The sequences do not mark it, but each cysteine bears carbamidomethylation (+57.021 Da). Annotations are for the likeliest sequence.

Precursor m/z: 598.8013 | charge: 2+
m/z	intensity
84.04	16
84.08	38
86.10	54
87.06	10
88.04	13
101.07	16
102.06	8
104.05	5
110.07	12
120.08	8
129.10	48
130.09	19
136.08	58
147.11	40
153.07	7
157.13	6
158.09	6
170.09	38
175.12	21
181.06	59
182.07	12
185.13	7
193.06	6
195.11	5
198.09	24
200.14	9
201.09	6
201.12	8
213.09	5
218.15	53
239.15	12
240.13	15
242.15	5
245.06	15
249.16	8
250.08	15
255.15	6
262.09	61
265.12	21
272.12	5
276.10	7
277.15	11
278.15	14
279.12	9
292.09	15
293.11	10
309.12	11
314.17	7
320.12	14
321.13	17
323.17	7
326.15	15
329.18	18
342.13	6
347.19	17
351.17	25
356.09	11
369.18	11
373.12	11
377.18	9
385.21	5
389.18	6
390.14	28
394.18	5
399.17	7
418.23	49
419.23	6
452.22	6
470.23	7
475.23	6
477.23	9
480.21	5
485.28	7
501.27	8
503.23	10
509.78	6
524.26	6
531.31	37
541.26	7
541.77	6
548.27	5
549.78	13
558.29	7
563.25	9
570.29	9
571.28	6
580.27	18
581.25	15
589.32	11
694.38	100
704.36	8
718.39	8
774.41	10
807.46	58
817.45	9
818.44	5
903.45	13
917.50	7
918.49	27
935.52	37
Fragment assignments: 147.11: y1 +K | 218.15: y2 +A | 347.19: y3 +E | 418.23: y4 +A | 531.31: y5 +L | 694.38: y6 +Y | 807.46: y7 +I | 935.52: y8 +Q | 262.09: b2 +NM[Oxidation] | 390.14: b3 +Q | 503.23: b4 +I | 129.10: y1-H2O | 130.09: y1-NH3 | 200.14: y2-H2O | 201.12: y2-NH3 | 329.18: y3-H2O | 917.50: y8-H2O | 918.49: y8-NH3 | 198.09: b2-CH4SO | 245.06: b2-NH3 | 326.15: b3-CH4SO | 373.12: b3-NH3 | 87.06: a1 | 475.23: a4 | 157.13: int(LA-CO) | 185.13: int(LA) | 201.09: int(AE) | 242.15: int(QI) | 249.16: int(IY-CO) | 272.12: int(AEA) | 276.10: int(M[Oxidation]Q) | 277.15: int(IY) | 314.17: int(LAE) | 385.21: int(LAEA) | 389.18: int(M[Oxidation]QI) | 477.23: int(YLAE) | 84.04: E-H2O immonium | 84.08: K-NH3 immonium | 86.10: L/I immonium | 101.07: Q immonium | 102.06: E immonium | 104.05: M immonium | 136.08: Y immonium
Proposed peptide: NM[Oxidation]QIYLAEAK (almost certain, 99%)
Modifications: oxidation on M2; Mass error: -2.2 ppm; Explained intensity: 60%; Bond coverage: 8 of 9; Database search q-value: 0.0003; Precursor neutral mass: 1195.588 Da

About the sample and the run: The sample comes from Segatella baroniae B14. Experimental condition: strain: B14; material: cells; medium: M2-B. The sample was digested using trypsin. Precursors were fragmented using HCD; instrument: Q Exactive HF.